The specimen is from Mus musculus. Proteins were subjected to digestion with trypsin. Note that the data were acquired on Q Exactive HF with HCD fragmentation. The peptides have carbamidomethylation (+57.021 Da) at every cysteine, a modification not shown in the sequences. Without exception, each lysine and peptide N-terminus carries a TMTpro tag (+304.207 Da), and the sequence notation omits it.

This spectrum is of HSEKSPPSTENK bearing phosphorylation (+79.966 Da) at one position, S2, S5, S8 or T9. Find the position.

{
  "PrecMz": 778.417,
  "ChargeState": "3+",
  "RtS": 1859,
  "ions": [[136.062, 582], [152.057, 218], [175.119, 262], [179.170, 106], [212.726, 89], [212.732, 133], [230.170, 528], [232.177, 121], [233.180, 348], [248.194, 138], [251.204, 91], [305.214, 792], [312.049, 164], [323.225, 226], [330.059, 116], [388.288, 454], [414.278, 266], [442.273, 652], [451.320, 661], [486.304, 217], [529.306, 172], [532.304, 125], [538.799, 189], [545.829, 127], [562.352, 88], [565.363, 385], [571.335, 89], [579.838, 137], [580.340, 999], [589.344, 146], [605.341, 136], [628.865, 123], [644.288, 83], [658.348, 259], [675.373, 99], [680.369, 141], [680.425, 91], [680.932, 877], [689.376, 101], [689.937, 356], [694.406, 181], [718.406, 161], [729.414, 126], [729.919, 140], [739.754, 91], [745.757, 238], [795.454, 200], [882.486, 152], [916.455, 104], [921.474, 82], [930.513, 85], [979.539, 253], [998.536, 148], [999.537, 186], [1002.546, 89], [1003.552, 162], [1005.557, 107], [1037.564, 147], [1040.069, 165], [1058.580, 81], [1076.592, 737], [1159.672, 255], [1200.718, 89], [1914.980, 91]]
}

When tested against b2 at 529.306, b4²⁺ at 545.829 and b3 at 658.348, the placement at S5 holds and the placement at S2 does not. Judged by y7²⁺ at 538.799, y6 at 979.539 and y7 at 1076.592, the fit is to S5 and not to S8. The assignment to S5 agrees with y4 at 795.454, y6 at 979.539 and y7 at 1076.592, while the assignment to T9 does not. S5 bears the modification, and the peptide is HSEKS(+79.97)PPSTENK.

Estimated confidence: secure, 99%
Fragment matches:
305.214,whole tag
414.278,a1
442.273,b1
451.320,y1
529.306,b2
538.799,y7²⁺
545.829,b4²⁺
565.363,y2
580.340,b5-H3PO4²⁺
628.865,b6-H3PO4²⁺
658.348,b3
694.406,y3
745.757,parent-H3PO4³⁺
795.454,y4
882.486,y5
979.539,y6
1058.580,y7-H2O
1076.592,y7
1159.672,b5-H3PO4